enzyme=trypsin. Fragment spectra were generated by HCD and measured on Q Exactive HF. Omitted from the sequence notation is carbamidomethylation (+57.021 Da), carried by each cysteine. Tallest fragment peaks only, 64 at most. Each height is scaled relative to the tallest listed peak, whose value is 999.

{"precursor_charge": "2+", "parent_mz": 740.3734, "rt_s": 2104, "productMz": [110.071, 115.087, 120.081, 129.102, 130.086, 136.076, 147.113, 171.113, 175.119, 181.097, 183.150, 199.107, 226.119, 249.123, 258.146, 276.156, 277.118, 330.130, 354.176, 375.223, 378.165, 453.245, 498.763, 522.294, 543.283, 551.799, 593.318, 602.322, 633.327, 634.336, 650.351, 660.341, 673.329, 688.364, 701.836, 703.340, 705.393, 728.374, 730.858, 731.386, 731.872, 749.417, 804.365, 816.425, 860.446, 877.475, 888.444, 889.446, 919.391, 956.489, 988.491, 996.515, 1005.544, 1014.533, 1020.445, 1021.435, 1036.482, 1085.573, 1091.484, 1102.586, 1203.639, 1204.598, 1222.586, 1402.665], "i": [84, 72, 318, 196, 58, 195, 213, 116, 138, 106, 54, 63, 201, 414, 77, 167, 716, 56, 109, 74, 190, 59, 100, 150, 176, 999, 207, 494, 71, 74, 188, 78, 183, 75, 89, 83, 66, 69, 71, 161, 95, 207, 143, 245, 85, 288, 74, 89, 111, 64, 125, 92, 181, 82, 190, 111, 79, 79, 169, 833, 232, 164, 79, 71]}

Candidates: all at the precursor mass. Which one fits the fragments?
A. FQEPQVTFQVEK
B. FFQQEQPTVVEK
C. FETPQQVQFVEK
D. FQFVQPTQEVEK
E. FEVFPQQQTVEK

Option C. b and y ions matched to peaks: 5 for A, 5 for B, 15 for C, 4 for D and 8 for E.

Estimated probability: 90%
Marked peaks:
551.80	y9++
1102.59	y9+
277.12	b2+
602.32	y10++
249.12	a2+
120.08	imm F
877.48	y7+
1203.64	y10+
147.11	y1+
593.32	y10-H2O++
749.42	y6+
226.12	internal-PQ
129.10	y1-H2O+
378.17	b3+
650.35	y5+
1005.54	y8+
543.28	y9-NH3++
276.16	y2+
1204.60	b10+
522.29	y4+
171.11	internal-TP-CO
354.18	internal-PQQ
181.10	internal-TP-H2O
731.87	parent-NH3++
860.45	y7-NH3+
1085.57	y9-NH3+
258.15	y2-H2O+
375.22	y3+
633.33	y5-NH3+
728.37	internal-PQQVQF
199.11	internal-TP
453.25	internal-PQQV
130.09	y1-NH3+